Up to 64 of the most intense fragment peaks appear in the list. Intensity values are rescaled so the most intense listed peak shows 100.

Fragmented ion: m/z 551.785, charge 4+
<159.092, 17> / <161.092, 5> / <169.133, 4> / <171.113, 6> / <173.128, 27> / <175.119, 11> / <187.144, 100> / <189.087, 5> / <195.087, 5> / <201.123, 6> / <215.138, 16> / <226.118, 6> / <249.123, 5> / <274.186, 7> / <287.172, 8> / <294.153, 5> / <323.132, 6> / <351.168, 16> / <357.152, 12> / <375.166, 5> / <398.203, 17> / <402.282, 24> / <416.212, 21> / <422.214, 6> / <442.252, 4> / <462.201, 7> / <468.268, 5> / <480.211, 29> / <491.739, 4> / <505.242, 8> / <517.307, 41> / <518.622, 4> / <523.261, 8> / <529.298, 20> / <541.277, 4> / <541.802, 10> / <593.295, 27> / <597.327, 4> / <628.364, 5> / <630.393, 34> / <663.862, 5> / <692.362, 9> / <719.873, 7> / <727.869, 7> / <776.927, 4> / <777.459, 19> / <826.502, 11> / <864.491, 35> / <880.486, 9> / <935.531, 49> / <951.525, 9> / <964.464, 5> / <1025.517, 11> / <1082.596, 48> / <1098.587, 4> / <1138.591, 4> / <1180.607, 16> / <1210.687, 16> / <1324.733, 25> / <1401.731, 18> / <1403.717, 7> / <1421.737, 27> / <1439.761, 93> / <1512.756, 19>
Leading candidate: TSWLDNKHVVFGQVIEGM(ox)K
Conf.: firm
Other possibilities: -
Mods: oxidation on M18; Matched intensity: 23%; Bonds covered: 9 of 18; Precursor neutral mass: 2203.111 Da
Labelled peaks: y3 at 351.168 | y4 at 480.211 | y5 at 593.295 | y6 at 692.362 | b2 at 189.087 | b3 at 375.166 | b8(2+) at 491.739 | b9(2+) at 541.277 | b10 at 1180.607 | b13 at 1512.756 | y3-CH4SO at 287.172 | y4-CH4SO at 416.212 | y4-H2O at 462.201 | y5-CH4SO at 529.298 | y6-CH4SO at 628.364 | b3-H2O at 357.152 | b8-H2O at 964.464 | a2 at 161.092 | Imm-W at 159.092

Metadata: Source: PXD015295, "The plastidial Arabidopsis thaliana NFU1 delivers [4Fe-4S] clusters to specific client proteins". The sample derives from Arabidopsis thaliana. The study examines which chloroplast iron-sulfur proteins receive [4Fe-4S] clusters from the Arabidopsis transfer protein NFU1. Conditions of this sample: material: seedlings; time: 14 days; extract: anti-GFP co-immunoprecipitate. Enzyme used for proteolysis: trypsin. The instrument in this experiment was Q Exactive. Where isotope peaks gave a fragment's charge, it was converted to its singly charged m/z.